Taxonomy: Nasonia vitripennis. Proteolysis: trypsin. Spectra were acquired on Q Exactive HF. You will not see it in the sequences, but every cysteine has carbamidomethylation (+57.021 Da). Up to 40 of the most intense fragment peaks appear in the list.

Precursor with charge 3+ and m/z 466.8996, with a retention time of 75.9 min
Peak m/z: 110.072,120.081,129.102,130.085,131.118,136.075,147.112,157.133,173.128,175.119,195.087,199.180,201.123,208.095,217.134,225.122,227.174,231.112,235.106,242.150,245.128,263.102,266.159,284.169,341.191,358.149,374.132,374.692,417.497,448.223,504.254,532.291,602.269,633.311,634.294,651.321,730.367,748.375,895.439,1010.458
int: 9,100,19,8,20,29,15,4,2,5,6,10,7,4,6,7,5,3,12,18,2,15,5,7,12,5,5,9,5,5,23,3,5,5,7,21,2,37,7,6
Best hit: LQFDFPFYGHK
Est. probability: 0.99
Mods: none | Formula: C70H91N15O16 | Explained intensity: 85% | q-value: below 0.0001 | Measured neutral mass: 1397.677 Da | Stretches of unproven order: L1-Q2
Ion assignments: imm H at 110.072, imm F at 120.081, y1-H2O at 129.102, y1-NH3 at 130.085, imm Y at 136.075, y1 at 147.112, internal GH at 195.087, internal FP-CO at 217.134, b2-NH3 at 225.122, internal FD-CO at 235.106, b2 at 242.150, internal FP at 245.128, internal FD at 263.102, y2-H2O at 266.159, y2 at 284.169, y3 at 341.191, internal YGH at 358.149, y6(2+) at 374.692, y7(2+) at 448.223, b4 at 504.254, internal PFYGH at 602.269, b5-H2O at 633.311, b5-NH3 at 634.294, b5 at 651.321, b6-H2O at 730.367, b6 at 748.375, b7 at 895.439, y8 at 1010.458